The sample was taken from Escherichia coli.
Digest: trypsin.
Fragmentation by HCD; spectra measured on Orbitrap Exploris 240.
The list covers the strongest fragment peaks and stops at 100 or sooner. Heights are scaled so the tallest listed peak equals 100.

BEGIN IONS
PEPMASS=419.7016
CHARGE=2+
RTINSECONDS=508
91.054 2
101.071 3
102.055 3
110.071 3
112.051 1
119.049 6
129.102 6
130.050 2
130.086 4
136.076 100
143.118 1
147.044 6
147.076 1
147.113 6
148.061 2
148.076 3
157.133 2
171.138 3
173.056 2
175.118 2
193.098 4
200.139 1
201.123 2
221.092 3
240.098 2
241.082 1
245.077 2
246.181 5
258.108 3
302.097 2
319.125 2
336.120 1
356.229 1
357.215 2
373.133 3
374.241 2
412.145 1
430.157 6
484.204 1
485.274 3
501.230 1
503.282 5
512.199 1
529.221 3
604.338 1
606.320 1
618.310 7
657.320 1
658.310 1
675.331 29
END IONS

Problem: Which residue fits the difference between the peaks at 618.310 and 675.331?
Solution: Taking the difference yields 57.021, in agreement with glycine (G), residue mass 57.021.

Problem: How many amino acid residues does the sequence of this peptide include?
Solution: It has 7 residues.

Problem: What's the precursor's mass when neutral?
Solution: 837.389 Da, which is the difference m/z − 1.00728 multiplied by 2.

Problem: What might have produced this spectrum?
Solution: YGDEQVK, probability 0.99

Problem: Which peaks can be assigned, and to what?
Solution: 136.076 (imm. Y), 675.331 (y6), 618.310 (y5), 147.113 (y1), 129.102 (y1-H2O), 430.157 (GDEQ internal), 246.181 (y2), 503.282 (y4), 130.086 (y1-NH3), 193.098 (a2), 102.055 (imm. E), 258.108 (EQ internal), 373.133 (DEQ internal), 101.071 (imm. Q), 221.092 (b2), 485.274 (y4-H2O), 357.215 (y3-NH3), 302.097 (GDE internal), 240.098 (EQ-H2O internal), 374.241 (y3), 173.056 (GD internal), 245.077 (DE internal), 336.120 (b3), 657.320 (y6-H2O), 356.229 (y3-H2O), 658.310 (y6-NH3)